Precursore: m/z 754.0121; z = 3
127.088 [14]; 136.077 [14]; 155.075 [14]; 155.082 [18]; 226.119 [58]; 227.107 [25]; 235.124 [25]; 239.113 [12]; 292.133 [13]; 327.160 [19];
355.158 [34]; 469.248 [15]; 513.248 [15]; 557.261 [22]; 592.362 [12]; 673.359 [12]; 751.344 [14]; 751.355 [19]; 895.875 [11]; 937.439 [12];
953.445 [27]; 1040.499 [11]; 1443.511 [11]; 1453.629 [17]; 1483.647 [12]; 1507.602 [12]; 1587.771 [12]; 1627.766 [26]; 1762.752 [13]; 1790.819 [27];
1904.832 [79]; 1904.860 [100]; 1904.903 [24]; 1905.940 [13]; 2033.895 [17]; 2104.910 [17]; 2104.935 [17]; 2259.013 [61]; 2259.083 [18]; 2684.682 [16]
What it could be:
1) GPAEPELEEELEADHTPHYP (fairly high)
Monoisotopic mass: 2258.9968 Da; Backbone bonds with an ion: 5 of 19; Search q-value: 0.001; Source protein: Tumor necrosis factor receptor superfamily member 8 (TNFRSF8, P28908); Residues: 542-561; Measured neutral mass: 2259.014 Da
Peaks accounted for:
a(2) 127.088
immonium Y 136.077
b(2) 155.082
b(3) 226.119
b(4) 355.158
y(4) 513.248
y(6) 751.355
y(16) 2+ 953.445

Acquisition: Sample: Homo sapiens. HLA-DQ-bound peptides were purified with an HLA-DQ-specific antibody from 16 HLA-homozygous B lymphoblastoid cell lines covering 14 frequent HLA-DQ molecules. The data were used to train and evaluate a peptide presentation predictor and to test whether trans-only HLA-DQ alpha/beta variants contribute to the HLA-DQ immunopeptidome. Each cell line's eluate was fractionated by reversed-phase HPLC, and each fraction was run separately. Enzyme field: none; sample not digested. The measurements were made on TripleTOF 5600.